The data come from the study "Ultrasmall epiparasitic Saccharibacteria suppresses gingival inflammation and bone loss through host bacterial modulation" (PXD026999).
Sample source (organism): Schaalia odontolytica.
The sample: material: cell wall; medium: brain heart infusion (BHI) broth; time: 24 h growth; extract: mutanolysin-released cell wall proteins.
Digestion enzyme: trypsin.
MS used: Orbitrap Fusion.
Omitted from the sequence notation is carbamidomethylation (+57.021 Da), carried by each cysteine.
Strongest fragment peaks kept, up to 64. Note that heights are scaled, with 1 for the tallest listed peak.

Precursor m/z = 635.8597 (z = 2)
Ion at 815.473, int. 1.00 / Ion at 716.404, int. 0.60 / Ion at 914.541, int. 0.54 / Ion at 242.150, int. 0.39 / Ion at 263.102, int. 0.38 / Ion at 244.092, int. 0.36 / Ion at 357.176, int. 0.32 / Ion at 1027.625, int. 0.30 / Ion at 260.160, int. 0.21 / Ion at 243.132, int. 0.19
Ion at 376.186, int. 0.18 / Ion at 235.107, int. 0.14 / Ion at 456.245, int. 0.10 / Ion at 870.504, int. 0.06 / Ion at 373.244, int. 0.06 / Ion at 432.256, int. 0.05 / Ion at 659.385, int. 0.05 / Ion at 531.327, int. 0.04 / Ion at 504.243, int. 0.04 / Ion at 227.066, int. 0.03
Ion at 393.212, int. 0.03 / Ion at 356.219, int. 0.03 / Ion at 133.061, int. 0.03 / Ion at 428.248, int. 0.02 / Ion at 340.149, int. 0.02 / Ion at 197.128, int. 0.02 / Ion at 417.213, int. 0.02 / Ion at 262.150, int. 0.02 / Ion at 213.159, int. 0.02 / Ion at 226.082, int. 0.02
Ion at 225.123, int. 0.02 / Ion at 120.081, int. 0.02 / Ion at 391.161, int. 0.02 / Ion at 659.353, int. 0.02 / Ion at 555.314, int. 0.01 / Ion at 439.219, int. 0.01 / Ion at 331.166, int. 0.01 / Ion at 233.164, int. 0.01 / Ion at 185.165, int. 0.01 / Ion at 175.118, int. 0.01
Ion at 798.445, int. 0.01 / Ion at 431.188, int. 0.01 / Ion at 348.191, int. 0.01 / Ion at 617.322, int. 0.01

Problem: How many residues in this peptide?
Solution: 12 residues in total.

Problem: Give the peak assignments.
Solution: 175.118 is y1 +R, 262.150 is y2 +S, 432.256 is y4 +GI, 531.327 is y5 +V, 659.385 is y6 +Q, 716.404 is y7 +G, 815.473 is y8 +V, 914.541 is y9 +V, 1027.625 is y10 +L, 244.092 is b2 +DQ, 357.176 is b3 +L, 456.245 is b4 +V, 555.314 is b5 +V, 798.445 is y8-17, 226.082 is b2-18, 227.066 is b2-17, 340.149 is b3-17, 439.219 is b4-17, 428.248 is a4, 185.165 is int(LV-28), 213.159 is int(LV), 242.150 is int(QL)

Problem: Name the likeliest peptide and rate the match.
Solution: {"DQLVVGQVGISR": "99%"}

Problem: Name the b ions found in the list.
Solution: b2, b3, b4 and b5.

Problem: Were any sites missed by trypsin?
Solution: None present.

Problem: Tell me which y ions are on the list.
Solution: y1, y2, y4, y5, y6, y7, y8, y9 and y10.

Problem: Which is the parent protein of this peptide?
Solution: Inosine-5'-monophosphate dehydrogenase (guaB, A0A2I1I1G2), residues 166 to 177.